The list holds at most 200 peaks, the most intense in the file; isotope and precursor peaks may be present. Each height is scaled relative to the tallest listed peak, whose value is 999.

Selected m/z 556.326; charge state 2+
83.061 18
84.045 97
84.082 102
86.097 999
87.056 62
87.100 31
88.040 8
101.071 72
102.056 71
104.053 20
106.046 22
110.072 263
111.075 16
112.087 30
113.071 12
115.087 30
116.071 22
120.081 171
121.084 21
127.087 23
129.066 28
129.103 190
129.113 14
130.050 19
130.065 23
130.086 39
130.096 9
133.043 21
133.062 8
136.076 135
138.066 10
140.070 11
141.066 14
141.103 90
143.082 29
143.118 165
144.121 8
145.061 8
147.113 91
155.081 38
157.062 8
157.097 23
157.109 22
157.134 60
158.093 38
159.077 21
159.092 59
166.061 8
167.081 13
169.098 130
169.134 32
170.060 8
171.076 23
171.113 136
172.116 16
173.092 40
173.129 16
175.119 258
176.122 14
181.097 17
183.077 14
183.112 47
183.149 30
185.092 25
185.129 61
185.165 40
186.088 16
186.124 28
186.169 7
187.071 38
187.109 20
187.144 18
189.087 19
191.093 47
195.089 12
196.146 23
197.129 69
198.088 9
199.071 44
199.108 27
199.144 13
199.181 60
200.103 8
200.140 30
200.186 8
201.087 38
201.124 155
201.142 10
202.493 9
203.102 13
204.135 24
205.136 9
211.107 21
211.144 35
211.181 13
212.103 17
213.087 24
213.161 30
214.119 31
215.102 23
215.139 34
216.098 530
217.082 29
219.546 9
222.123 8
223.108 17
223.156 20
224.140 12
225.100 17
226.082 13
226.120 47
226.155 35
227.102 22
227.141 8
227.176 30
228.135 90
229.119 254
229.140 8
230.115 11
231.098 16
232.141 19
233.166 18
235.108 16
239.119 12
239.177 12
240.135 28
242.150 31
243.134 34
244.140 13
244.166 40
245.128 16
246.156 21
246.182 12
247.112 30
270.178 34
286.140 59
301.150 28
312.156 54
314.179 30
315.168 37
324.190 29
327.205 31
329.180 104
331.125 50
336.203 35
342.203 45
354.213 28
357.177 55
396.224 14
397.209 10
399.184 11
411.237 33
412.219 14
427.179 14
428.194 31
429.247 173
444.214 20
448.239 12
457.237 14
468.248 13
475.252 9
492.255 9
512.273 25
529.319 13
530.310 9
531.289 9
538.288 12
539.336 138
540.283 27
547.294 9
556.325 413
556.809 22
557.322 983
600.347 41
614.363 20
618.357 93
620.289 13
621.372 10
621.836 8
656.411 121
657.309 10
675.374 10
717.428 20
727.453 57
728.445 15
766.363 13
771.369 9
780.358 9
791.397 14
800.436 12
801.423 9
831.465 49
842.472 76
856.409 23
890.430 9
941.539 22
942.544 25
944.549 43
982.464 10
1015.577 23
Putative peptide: VAVDAPALLSR
Est. probability: 95%
Modifications: none | Source protein: Hydrolase YxeP (yxeP2, A0ABY3Z021) | Protein's organism: Streptomyces rimosus | Stretches of unproven order: V1-A2, P6-S10
Assigned peaks:
86.097	imm(L/I)
87.100	imm(L/I) isotope
88.040	imm(D)
112.087	imm(R-NH3)
129.113	imm(R)
143.118	a2
144.121	a2 isotope
157.109	y1-H2O
158.093	y1-NH3
171.113	b2
172.116	b2 isotope
175.119	y1
176.122	y1 isotope
240.135	int. APA
244.140	y2-H2O
245.128	y2-NH3
270.178	b3
286.140	int. AVD
357.177	int. AVDA
556.325	precursor^2+
656.411	y6
727.453	y7
842.472	y8
941.539	y9
942.544	y9 isotope

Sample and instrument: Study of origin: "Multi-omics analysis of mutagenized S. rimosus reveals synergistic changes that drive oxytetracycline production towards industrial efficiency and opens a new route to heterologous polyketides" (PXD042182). organism=Streptomyces rimosus subsp. rimosus. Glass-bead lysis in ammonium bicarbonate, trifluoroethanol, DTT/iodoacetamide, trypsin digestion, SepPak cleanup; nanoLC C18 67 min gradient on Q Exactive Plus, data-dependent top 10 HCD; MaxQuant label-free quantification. Digestion was done with trypsin. Fragments with a clear isotope pattern were recalculated as singly charged ions.